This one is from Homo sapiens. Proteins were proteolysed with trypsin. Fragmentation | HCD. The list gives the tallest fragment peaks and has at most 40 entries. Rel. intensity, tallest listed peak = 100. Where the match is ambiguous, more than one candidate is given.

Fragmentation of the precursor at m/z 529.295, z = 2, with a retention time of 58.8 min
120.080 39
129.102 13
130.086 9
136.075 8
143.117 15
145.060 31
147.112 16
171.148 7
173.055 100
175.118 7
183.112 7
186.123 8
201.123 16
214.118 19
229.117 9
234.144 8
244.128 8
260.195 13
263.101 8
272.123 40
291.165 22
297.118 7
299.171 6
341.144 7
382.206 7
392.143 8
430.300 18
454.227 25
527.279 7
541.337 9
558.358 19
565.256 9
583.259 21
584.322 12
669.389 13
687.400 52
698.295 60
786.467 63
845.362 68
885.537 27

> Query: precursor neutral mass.
1056.575 Da, i.e. (m/z − 1.00728) × 2.

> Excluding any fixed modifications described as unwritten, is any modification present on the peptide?
Modified: yes (carbamylation on the N-terminus).

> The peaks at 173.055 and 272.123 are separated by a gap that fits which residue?
A residue mass of 99.068, that of valine (V), matches the observed gap of 99.068.

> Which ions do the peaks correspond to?
y_1-H2O (129.102); y_1-NH3 (130.086); a_1 (145.060); y_1 (147.112); b_1 (173.055); int VE-CO (201.123); int VE (229.117); a_2 (244.128); y_2 (260.195); b_2 (272.123); int QGL (299.171); y_4 (430.300); y_5-NH3 (541.337); y_5 (558.358); y_6-H2O (669.389); y_6 (687.400); y_7 (786.467); y_8 (885.537)

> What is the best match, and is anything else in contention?
(carb)-EVVEQGLLK
Assignment confidence: very high
Alternatives: none found

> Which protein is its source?
Myb-binding protein 1A (MYBBP1A, Q9BQG0), residues 287 to 295.

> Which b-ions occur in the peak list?
b1 and b2.